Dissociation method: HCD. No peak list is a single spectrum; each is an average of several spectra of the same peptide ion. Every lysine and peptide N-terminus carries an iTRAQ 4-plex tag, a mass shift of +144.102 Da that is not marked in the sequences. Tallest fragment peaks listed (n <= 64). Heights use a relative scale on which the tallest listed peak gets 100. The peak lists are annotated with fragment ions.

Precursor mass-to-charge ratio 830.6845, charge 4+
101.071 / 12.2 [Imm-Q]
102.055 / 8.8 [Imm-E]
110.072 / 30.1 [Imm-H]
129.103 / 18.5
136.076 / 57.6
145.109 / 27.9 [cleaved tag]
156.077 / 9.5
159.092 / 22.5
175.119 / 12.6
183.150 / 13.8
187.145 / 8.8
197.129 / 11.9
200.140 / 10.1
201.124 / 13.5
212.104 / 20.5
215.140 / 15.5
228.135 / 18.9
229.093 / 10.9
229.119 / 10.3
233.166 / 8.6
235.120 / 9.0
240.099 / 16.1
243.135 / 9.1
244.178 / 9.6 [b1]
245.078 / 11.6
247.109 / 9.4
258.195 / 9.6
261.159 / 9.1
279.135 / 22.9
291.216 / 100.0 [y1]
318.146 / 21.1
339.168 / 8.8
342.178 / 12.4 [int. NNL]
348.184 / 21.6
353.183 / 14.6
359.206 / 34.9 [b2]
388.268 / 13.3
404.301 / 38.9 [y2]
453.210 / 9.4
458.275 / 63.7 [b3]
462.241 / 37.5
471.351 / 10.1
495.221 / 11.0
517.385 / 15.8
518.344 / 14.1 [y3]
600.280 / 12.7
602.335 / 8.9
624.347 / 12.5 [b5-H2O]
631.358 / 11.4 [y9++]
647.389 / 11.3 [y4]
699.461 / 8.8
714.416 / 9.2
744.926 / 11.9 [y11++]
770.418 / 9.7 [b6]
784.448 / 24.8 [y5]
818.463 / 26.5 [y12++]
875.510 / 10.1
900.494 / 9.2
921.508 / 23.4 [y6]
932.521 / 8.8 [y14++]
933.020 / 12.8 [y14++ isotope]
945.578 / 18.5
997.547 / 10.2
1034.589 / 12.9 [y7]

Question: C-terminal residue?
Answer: K = lysine.

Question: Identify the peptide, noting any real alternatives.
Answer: VDVPSQTDNNLEDIFLNNIIHHENIK (0.99)